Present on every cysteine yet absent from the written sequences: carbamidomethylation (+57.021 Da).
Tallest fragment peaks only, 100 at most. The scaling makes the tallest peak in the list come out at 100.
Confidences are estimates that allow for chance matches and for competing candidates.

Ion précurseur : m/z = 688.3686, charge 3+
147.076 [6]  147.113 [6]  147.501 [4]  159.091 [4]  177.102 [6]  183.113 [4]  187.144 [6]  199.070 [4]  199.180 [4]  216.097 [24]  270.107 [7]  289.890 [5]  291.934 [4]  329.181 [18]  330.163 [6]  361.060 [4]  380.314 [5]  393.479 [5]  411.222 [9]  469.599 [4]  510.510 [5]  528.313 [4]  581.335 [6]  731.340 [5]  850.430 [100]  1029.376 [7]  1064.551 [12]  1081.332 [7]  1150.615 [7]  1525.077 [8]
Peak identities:
y2-NH3++	147.076
y1	147.113
b2-NH3	199.070
b2	216.097
int. PGD	270.107
b3	329.181
int. IES	330.163
y3	411.222
y5	581.335
y8	850.430
y10	1064.551
Top hit: SQLIESELVTLPGDVATYK
ID confidence: strong, 90%
Other possibilities: none
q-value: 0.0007 | Organism: Schistosoma mansoni | Neutral mass: 2062.084 Da | Residues the ladder does not order: S1-Q2, I4-V9, T10-L11, P12-D14, V15-A16, T17-Y18

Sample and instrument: Organism(s): Schistosoma mansoni. The protein sample was treated with trypsin for digestion. Spectrometer: Q Exactive HF.